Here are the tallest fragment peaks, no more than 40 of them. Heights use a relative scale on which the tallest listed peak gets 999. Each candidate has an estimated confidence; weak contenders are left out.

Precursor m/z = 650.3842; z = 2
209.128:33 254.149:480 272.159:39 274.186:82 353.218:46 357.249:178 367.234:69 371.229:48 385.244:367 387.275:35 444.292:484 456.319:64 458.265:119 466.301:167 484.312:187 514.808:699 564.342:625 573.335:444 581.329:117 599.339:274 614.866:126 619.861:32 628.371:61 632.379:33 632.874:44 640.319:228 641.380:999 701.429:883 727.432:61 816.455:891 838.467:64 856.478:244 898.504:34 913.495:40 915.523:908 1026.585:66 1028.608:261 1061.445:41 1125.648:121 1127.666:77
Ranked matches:
#1 ATVIVDKEGIVR, 99%
Modifications: none | Mass error: -1.5 ppm | Matched intensity: 94% | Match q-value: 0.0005 | Neutral mass: 1298.754 Da
Ion assignments: b3-H2O (254.149), b3 (272.159), y2 (274.186), a4 (357.249), b4-H2O (367.234), b4 (385.244), y3 (387.275), y4 (444.292), a5 (456.319), y8++ (458.265), b5-H2O (466.301), b5 (484.312), y9++ (514.808), y10++ (564.342), y5 (573.335), b6-H2O (581.329), b6 (599.339), y11++ (614.866), precursor-H2O++ (641.380), y6 (701.429), b7 (727.432), y7 (816.455), b8-H2O (838.467), b8 (856.478), y8-NH3 (898.504), b9 (913.495), y8 (915.523), b10 (1026.585), y9 (1028.608), b11 (1125.648), y10 (1127.666)

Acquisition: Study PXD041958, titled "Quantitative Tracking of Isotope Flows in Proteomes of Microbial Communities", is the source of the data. Sample details: organism: acid mine drainage microbial community; material: biofilm; time: time point 0; setting: laboratory bioreactor, 40 °C, aerobic. The peptides come from proteins digested with trypsin. How were the spectra acquired? On LTQ Orbitrap Velos, using CID.